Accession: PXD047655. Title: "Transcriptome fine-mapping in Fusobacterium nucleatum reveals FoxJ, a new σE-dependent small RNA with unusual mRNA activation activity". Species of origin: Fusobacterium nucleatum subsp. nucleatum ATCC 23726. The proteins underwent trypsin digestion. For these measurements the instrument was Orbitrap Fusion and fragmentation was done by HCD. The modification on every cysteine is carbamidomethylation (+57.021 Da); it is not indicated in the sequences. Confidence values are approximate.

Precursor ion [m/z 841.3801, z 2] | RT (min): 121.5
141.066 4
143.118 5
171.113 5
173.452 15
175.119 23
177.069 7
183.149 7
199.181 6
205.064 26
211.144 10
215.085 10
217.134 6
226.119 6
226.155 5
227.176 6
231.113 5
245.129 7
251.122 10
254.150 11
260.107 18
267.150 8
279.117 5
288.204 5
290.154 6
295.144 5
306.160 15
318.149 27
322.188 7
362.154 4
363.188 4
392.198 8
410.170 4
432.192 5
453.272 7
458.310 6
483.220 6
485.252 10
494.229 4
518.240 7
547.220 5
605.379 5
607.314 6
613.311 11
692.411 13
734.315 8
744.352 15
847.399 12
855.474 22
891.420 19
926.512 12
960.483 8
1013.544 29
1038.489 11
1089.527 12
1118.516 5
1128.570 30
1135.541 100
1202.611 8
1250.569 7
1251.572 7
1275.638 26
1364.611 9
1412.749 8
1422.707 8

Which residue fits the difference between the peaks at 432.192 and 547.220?
Taking the difference yields 115.028, in agreement with aspartate (D), residue mass 115.027.

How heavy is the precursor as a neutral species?
The expression (m/z − 1.00728) × 2 evaluates to 1680.746 Da.

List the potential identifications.
M[Oxidation]GLNDPFFMQYFR, 0.99

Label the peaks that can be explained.
141.066 = b2-CH4SO; 175.119 = y1; 177.069 = a2; 205.064 = b2; 254.150 = b3-CH4SO; 290.154 = a3; 318.149 = b3; 322.188 = y2; 392.198 = internal PFF; 432.192 = b4; 483.220 = b5-CH4SO; 485.252 = y3; 547.220 = b5; 613.311 = y4; 744.352 = y5; 891.420 = y6; 1038.489 = y7; 1118.516 = y8-NH3; 1135.541 = y8; 1250.569 = y9; 1251.572 = y9 13C; 1364.611 = y10

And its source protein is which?
ABC transporter, permease protein (gsiC, D5RBV2), residues 55 to 67.

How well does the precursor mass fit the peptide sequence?
The mass error is +1.7 ppm, as the calculated m/z is 841.3787.

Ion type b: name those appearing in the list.
b2, b3, b4 and b5.